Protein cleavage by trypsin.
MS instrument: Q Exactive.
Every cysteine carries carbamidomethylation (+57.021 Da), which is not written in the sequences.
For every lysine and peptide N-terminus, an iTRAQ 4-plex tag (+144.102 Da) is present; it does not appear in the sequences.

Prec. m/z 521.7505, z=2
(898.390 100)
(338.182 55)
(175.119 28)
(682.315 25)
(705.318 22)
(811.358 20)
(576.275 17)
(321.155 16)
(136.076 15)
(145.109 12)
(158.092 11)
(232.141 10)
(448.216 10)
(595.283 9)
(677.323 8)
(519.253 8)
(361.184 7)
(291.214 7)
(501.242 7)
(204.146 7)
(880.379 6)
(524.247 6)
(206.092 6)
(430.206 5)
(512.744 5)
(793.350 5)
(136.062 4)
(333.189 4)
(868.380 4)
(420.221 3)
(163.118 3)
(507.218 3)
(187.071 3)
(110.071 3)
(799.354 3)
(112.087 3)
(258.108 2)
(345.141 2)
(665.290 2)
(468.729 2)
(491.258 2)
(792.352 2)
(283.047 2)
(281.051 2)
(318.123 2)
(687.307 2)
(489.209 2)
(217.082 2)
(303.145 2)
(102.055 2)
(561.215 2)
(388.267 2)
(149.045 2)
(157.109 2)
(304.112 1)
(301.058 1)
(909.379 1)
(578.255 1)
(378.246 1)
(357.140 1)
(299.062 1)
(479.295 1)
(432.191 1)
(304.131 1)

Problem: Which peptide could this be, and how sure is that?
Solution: SESAGEYR
Posterior probability: 99%
Not ruled out: none

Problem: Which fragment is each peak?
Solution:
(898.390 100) n/a
(338.182 55) y2
(175.119 28) y1
(682.315 25) y6
(705.318 22) b6
(811.358 20) y7
(576.275 17) b5
(321.155 16) y2-NH3
(136.076 15) Y immonium
(145.109 12) whole tag
(158.092 11) y1-NH3
(232.141 10) b1
(448.216 10) b3
(595.283 9) y5
(677.323 8) a6
(519.253 8) b4
(361.184 7) b2
(291.214 7) n/a
(501.242 7) b4-H2O
(204.146 7) a1
(880.379 6) n/a
(524.247 6) y4
(206.092 6) n/a
(430.206 5) b3-H2O
(512.744 5) precursor-H2O++
(793.350 5) y7-H2O
(136.062 4) n/a
(333.189 4) a2
(868.380 4) b7
(420.221 3) a3
(163.118 3) n/a
(507.218 3) y4-NH3
(187.071 3) internal-GE
(110.071 3) n/a
(799.354 3) n/a
(112.087 3) R-NH3 immonium
(258.108 2) internal-AGE
(345.141 2) internal-ESAG
(665.290 2) y6-NH3
(468.729 2) n/a
(491.258 2) a4
(792.352 2) n/a
(283.047 2) n/a
(281.051 2) n/a
(318.123 2) n/a
(687.307 2) b6-H2O
(489.209 2) n/a
(217.082 2) internal-ES
(303.145 2) n/a
(102.055 2) E immonium
(561.215 2) n/a
(388.267 2) n/a
(149.045 2) n/a
(157.109 2) y1-H2O
(304.112 1) n/a
(301.058 1) n/a
(909.379 1) n/a
(578.255 1) y5-NH3
(378.246 1) n/a
(357.140 1) n/a
(299.062 1) n/a
(479.295 1) n/a
(432.191 1) n/a
(304.131 1) n/a